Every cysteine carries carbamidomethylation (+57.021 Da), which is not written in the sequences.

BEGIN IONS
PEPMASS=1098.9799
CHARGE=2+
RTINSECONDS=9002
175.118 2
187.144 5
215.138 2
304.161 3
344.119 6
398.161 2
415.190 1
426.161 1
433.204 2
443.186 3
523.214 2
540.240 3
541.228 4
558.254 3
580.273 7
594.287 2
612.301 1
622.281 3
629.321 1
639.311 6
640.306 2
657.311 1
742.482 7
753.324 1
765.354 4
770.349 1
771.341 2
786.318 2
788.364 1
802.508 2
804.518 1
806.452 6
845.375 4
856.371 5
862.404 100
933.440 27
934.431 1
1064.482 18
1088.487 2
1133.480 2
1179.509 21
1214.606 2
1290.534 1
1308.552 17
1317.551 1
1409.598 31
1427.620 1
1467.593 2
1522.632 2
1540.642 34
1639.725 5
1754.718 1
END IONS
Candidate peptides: {"TIGGNDVMTEDMAPGQFEER": "very high"}
Theoretical neutral mass: 2195.9463 Da
Precursor mass error: -0.5 ppm
Share of listed intensity explained: 87%
Observed mass: 2195.945 Da
Order not shown by the fragments: T1-I2, G3-N5, G15-Q16
Interpreted peaks: 175.12 [y1+], 187.14 [a2+], 215.14 [b2+], 304.16 [y2+], 344.12 [int(GGND)], 415.19 [y3-H2O+], 433.20 [y3+], 540.24 [b6-H2O+], 541.23 [b6-NH3+], 558.25 [b6+], 580.27 [y4+], 629.32 [a7+], 639.31 [b7-H2O+], 657.31 [b7+], 765.35 [y6+], 770.35 [b8-H2O+], 771.34 [b8-NH3+], 788.36 [b8+], 845.38 [y7-NH3+], 862.40 [y7+], 933.44 [y8+], 1064.48 [y9+], 1133.48 [b11+], 1179.51 [y10+], 1290.53 [y11-H2O+], 1308.55 [y11+], 1317.55 [b13-H2O+], 1409.60 [y12+], 1522.63 [y13-H2O+], 1540.64 [y13+], 1639.73 [y14+], 1754.72 [y15+]

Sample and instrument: The sample originates from Schaalia odontolytica. The study asks how association with the ultrasmall epibiont Saccharibacteria (TM7) changes its host bacterium Schaalia odontolytica XH001 and its ability to induce periodontal inflammation. Cell wall proteomes of XH001 cultures with and without the TM7 epibiont (5 biological replicates each) were compared by nanoLC-MS/MS. Cells grown 24 h in BHI; SDS boiling, freeze-thaw and washes to purify cell walls; mutanolysin release of cell wall proteins; FASP trypsin digestion; C18 cleanup; nanoLC-MS/MS on Orbitrap Fusion. Conditions of this sample: material: cell wall; medium: brain heart infusion (BHI) broth; time: 24 h growth; extract: mutanolysin-released cell wall proteins. Digestion enzyme: trypsin. The spectra were recorded on Orbitrap Fusion.